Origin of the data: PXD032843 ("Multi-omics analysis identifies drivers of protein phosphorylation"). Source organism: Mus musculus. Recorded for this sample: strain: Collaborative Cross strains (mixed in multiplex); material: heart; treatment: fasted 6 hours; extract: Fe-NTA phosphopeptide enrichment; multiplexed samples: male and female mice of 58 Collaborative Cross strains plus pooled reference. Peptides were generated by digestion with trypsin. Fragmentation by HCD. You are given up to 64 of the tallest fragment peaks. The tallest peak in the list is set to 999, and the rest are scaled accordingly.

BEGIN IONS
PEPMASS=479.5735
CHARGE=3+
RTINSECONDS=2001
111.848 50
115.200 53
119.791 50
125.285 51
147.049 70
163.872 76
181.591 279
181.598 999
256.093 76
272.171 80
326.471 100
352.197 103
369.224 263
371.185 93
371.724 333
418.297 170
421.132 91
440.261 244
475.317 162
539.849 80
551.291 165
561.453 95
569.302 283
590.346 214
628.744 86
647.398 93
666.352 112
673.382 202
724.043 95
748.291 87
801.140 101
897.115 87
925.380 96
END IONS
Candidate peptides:
  [TMTpro]-LGDT[Phospho]PEAPPR: 0.99
Modified residues: a TMTpro tag on the N-terminus and phosphorylation on T4
Calculated monoisotopic mass: 1435.7033 Da
Bond coverage: 8 of 9
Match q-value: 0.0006
From protein: EH domain-binding protein 1-like protein 1 (Ehbp1l1, Q99MS7)
Position in protein: 445-454
Species: Mus musculus
Measured neutral mass: 1435.699 Da
Residues whose order the peaks leave open: P9-R10
Matched peaks: y2 (272.171) | y3-NH3 (352.197) | y3 (369.224) | b1 (418.297) | y4 (440.261) | b2 (475.317) | y5-H2O (551.291) | y5 (569.302) | b3 (590.346) | y6 (666.352) | b4-H3PO4 (673.382)